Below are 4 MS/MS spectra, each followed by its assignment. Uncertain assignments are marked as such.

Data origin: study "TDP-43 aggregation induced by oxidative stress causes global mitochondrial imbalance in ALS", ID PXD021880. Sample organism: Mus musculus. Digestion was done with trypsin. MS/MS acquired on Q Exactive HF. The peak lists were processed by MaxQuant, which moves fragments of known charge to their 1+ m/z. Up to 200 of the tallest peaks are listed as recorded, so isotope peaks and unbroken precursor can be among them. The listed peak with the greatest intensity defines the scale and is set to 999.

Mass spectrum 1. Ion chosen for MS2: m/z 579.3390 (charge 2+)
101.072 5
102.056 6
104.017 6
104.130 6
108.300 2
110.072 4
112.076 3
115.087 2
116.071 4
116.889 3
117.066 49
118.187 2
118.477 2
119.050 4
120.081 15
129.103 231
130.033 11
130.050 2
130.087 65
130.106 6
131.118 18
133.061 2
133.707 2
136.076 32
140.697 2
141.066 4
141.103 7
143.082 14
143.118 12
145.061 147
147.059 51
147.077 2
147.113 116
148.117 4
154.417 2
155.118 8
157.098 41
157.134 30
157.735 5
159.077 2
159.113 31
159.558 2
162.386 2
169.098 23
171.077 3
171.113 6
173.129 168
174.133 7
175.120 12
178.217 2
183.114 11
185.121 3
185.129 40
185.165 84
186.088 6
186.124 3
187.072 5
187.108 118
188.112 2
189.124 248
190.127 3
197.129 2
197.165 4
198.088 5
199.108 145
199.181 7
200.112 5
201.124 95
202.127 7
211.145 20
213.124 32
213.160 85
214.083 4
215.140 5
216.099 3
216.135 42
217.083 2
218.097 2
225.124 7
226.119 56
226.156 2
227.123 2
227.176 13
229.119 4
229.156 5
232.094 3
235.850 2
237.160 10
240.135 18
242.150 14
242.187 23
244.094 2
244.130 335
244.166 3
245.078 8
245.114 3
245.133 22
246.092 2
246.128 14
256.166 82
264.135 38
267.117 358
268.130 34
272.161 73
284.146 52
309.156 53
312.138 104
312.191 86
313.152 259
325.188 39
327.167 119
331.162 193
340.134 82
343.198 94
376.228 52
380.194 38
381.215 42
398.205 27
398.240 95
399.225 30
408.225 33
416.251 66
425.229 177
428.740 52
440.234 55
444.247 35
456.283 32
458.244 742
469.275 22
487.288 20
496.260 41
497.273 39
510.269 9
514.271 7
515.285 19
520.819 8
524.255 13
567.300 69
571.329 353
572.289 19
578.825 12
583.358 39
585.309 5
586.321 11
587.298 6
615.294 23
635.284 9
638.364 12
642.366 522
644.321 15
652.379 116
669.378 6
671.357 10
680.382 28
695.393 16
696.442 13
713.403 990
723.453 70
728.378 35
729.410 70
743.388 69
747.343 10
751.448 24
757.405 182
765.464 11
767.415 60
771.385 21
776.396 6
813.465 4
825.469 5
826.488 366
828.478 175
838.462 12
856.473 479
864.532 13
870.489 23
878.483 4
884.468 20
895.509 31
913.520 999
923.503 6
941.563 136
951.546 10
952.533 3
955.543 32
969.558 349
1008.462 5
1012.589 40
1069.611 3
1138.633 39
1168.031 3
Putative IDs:
#1 IKGVGGAC[Propionamide]VLVA (prob. 0.35)
Annotation: 171.113 (y2-H2O), 189.124 (y2), 190.127 (y2 iso1), 242.187 (b2), 428.740 (b9(2+)), 583.358 (b7), 729.410 (a8), 757.405 (b8), 828.478 (a9), 838.462 (b9-H2O), 856.473 (b9), 941.563 (a10), 951.546 (b10-H2O), 952.533 (b10-NH3), 969.558 (b10)

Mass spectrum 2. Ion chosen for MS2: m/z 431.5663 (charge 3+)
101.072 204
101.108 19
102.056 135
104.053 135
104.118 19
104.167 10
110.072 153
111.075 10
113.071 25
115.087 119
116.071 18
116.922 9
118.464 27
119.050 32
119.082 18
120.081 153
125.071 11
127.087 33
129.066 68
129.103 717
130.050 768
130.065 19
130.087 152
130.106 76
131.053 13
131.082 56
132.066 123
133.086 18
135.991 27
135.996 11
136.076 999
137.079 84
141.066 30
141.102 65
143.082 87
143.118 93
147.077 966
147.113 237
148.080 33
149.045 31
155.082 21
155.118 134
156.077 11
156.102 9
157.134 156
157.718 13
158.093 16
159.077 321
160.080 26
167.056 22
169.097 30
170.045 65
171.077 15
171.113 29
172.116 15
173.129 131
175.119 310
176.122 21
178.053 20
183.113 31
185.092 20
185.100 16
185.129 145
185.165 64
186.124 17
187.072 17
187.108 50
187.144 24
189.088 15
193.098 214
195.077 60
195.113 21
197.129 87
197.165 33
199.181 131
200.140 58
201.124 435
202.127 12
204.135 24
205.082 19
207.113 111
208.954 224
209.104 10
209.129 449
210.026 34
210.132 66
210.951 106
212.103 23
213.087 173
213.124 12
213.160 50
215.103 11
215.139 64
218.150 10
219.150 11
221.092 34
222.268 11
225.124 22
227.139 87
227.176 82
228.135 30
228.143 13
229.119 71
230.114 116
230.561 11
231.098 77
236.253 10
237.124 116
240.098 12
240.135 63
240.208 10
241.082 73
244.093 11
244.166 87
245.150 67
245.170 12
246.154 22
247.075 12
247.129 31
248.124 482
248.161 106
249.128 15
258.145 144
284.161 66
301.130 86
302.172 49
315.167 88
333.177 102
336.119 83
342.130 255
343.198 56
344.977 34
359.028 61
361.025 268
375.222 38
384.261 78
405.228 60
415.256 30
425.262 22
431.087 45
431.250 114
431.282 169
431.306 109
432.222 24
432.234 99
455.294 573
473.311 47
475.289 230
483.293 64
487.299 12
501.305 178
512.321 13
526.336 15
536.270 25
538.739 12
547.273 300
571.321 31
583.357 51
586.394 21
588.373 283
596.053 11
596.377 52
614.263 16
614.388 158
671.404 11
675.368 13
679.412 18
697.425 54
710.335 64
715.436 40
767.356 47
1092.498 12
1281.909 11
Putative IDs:
#1 KALAAAGYDVE[Carbamidomethyl]K (prob. 0.60)
#2 KALAAAGYD[Carbamidomethyl]VEK (prob. 0.15)
Annotation for the first candidate: 101.108 (a1), 129.103 (y1-H2O), 130.087 (y1-NH3), 136.076 (imm(Y)), 137.079 (imm(Y) iso1), 147.113 (y1), 183.113 (b2-NH3), 200.140 (b2), 219.150 (b5-H2O(2+)), 315.167 (y2-H2O), 333.177 (y2), 384.261 (b4), 455.294 (b5), 526.336 (b6), 547.273 (y4), 583.357 (b7), 710.335 (y5), 767.356 (y6)

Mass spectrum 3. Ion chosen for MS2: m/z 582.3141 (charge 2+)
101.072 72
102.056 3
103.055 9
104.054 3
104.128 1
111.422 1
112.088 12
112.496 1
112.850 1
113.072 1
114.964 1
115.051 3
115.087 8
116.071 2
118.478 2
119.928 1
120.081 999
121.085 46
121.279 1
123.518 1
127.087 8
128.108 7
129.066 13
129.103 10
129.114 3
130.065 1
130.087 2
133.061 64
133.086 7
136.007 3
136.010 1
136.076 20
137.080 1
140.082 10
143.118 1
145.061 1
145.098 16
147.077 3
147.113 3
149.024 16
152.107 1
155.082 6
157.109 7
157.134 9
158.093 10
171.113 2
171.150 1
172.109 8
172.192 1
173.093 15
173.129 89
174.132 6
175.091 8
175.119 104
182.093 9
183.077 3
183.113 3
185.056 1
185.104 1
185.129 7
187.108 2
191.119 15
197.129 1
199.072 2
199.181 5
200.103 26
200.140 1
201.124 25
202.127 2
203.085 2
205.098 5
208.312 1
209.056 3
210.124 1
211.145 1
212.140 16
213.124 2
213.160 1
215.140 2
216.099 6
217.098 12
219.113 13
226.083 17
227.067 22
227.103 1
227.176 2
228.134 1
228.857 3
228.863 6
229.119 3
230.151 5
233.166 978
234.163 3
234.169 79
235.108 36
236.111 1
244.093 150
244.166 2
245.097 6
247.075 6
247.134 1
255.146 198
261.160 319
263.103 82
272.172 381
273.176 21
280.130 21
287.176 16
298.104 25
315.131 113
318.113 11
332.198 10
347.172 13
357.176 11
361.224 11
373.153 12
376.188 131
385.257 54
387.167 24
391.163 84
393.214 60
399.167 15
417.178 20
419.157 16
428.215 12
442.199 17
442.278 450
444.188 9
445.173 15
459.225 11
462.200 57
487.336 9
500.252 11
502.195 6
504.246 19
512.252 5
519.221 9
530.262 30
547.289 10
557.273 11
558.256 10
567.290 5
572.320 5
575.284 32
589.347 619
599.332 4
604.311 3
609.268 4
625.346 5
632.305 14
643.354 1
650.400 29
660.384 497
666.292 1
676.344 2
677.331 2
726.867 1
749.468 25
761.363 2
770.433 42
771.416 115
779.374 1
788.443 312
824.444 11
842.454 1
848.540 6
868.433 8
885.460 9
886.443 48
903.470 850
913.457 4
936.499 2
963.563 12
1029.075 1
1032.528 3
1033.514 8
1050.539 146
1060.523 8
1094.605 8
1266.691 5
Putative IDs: unassigned

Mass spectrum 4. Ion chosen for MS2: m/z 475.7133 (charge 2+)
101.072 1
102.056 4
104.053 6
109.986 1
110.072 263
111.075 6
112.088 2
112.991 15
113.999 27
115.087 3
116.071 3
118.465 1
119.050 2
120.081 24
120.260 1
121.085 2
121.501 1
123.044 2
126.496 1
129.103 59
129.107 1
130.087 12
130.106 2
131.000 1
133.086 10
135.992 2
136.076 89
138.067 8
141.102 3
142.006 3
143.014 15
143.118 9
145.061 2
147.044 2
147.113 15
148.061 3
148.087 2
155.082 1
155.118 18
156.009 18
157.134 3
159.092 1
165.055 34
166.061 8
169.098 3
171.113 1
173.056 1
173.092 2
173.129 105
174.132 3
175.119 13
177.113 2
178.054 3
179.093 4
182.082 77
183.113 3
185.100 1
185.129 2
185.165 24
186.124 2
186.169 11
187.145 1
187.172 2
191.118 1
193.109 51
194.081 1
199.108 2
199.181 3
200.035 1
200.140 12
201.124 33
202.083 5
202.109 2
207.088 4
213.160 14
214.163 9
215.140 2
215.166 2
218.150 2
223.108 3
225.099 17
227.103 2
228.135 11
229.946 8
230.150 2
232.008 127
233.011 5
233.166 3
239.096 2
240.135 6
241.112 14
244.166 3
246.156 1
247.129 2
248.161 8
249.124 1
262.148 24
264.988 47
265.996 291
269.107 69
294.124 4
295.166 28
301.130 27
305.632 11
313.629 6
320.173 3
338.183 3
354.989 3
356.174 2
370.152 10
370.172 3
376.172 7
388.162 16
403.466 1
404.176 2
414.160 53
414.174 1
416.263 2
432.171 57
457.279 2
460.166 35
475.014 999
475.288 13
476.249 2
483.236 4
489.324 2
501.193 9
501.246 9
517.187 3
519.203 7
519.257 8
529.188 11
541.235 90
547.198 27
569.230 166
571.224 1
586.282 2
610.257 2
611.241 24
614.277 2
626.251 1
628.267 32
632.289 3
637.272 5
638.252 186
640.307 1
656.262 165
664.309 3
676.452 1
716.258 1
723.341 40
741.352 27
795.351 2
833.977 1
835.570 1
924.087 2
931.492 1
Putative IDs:
#1 HMYHSLY (prob. 0.90)
Annotation: 104.053 (imm(M)), 110.072 (imm(H)), 111.075 (imm(H) iso1), 136.076 (imm(Y)), 173.129 (internal-SL-CO), 174.132 (internal-SL-CO iso1), 182.082 (y1), 183.113 (internal-SL-H2O), 201.124 (internal-SL), 207.088 (internal-HS-H2O), 225.099 (internal-HS), 241.112 (a2), 269.107 (b2), 295.166 (y2), 301.130 (internal-YH), 320.173 (internal-HSL-H2O), 338.183 (internal-HSL), 370.152 (internal-YHS-H2O), 376.172 (b6-H2O(2+)), 388.162 (internal-YHS), 404.176 (a3), 414.160 (b3-H2O), 432.171 (b3), 501.246 (y4-H2O), 519.203 (internal-MYHS), 519.257 (y4), 541.235 (a4), 569.230 (b4), 628.267 (a5), 638.252 (b5-H2O), 656.262 (b5), 664.309 (y5-H2O), 795.351 (y6-H2O)